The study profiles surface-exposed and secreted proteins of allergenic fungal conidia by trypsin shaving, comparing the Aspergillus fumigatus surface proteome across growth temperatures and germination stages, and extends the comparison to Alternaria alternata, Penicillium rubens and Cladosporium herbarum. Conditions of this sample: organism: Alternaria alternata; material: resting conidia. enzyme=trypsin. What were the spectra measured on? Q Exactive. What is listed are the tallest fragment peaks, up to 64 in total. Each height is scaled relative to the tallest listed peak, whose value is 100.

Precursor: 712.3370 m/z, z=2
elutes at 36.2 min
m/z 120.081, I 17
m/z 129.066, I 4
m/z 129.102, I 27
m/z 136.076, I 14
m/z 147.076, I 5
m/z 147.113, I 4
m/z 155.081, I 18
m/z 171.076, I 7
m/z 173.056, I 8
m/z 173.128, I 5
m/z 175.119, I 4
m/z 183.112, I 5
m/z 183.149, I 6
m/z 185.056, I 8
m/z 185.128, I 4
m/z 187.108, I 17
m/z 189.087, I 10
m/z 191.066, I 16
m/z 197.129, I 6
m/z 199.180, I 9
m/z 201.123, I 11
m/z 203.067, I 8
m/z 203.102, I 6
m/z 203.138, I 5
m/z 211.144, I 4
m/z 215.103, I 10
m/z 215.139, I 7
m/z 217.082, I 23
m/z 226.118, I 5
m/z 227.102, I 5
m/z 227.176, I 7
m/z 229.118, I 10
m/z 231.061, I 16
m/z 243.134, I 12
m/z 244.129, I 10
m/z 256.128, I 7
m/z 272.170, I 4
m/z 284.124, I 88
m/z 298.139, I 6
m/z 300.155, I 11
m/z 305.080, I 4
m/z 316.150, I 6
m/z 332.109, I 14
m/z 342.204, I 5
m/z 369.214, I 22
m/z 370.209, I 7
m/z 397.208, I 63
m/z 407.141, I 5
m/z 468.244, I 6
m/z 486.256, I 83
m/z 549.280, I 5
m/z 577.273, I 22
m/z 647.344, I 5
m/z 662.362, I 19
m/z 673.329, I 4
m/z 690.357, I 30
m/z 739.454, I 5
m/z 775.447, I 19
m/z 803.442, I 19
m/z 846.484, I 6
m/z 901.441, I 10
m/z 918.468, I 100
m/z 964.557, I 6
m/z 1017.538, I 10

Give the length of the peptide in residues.
Its length is 12 residues.

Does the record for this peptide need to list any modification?
Nope.

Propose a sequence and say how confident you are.
  REYQLLDVTDDG - high

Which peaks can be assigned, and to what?
136.076 -> imm. Y, 173.056 -> y2-H2O, 191.066 -> y2, 298.139 -> internal DVT-H2O, 316.150 -> internal DVT, 332.109 -> internal TDD, 342.204 -> internal LLD, 407.141 -> y4, 549.280 -> a4, 577.273 -> b4, 662.362 -> a5, 673.329 -> b5-NH3, 690.357 -> b5, 775.447 -> a6, 803.442 -> b6, 901.441 -> b7-NH3, 918.468 -> b7, 1017.538 -> b8

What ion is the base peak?
The peak at m/z 918.468 comes from b7, that is, the first 7 residues (REYQLLD), charge 1+.